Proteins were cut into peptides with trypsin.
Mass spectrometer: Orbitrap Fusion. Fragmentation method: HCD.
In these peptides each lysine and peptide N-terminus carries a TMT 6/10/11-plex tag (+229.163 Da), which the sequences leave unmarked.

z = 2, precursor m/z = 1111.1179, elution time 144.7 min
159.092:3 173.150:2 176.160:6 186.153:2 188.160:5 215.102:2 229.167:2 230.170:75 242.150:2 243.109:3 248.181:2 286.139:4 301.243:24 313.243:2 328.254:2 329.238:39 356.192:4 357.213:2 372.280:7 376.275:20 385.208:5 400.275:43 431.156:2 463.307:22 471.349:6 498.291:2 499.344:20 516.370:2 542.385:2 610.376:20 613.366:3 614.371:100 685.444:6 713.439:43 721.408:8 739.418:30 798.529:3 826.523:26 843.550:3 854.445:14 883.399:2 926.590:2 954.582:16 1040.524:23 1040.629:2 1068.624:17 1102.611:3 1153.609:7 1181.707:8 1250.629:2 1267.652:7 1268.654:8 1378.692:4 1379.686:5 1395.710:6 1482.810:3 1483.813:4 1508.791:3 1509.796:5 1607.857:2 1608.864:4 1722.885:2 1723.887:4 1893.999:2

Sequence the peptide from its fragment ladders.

Precursor m/z = 1111.1179, charge = 2+, neutral mass = 2220.221 Da.

y series, read from the C-terminus, beginning at water plus a proton (19.018):
y1 376.275: +357.257 = K(+229.16)
y2 463.307: +87.032 = S
y3 610.376: +147.069 = F
y4 739.418: +129.042 = E
y5 854.445: +115.027 = D
y6 1040.524: +186.079 = W
y7 1153.609: +113.085 = L/I
y8 1267.652: +114.043 = N
y9 1395.710: +128.058 = Q
y10 1508.791: +113.081 = L/I
y11 1607.857: +99.066 = V
y12 1722.885: +115.028 = D
The last y ion falls 498.34 short of MH+, which corresponds to a gap that could be L/I + R, after taking off the terminal +229.16

b-ion ladder, read starting at the N-terminus, from a single proton (1.007):
b1 329.238: +328.231 = V with the terminal +229.16
b2 400.275: +71.037 = A
b3 499.344: +99.069 = V
b4 614.371: +115.027 = D
b5 713.439: +99.068 = V
b6 826.523: +113.084 = L/I
b7 954.582: +128.059 = Q
b8 1068.624: +114.042 = N
b9 1181.707: +113.083 = L/I
b11 1482.810: +301.103 = a gap that could be D + W

The peptide matched here is VAVDVIQNIWDEFSK; its mass is calculated as 2220.220 Da. Caveat: nothing in these steps tells L from I.

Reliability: high, 99%
Explained peaks: 159.092 -> immonium W | 215.102 -> internal VD | 230.170 -> intact tag | 242.150 -> internal IQ | 243.109 -> internal QN | 286.139 -> internal AVD | 301.243 -> a1 | 329.238 -> b1 | 356.192 -> internal IQN | 372.280 -> a2 | 376.275 -> y1 | 385.208 -> internal AVDV | 400.275 -> b2 | 431.156 -> internal WDE | 463.307 -> y2 | 471.349 -> a3 | 499.344 -> b3 | 610.376 -> y3 | 614.371 -> b4 | 685.444 -> a5 | 713.439 -> b5 | 721.408 -> y4-H2O | 739.418 -> y4 | 798.529 -> a6 | 826.523 -> b6 | 854.445 -> y5 | 926.590 -> a7 | 954.582 -> b7 | 1040.524 -> y6 | 1040.629 -> a8 | 1068.624 -> b8 | 1102.611 -> parent-NH3^2 | 1153.609 -> y7 | 1181.707 -> b9 | 1250.629 -> y8-NH3 | 1267.652 -> y8 | 1268.654 -> y8+i | 1378.692 -> y9-NH3 | 1379.686 -> y9-NH3+i | 1395.710 -> y9 | 1482.810 -> b11 | 1483.813 -> b11+i | 1508.791 -> y10 | 1607.857 -> y11 | 1722.885 -> y12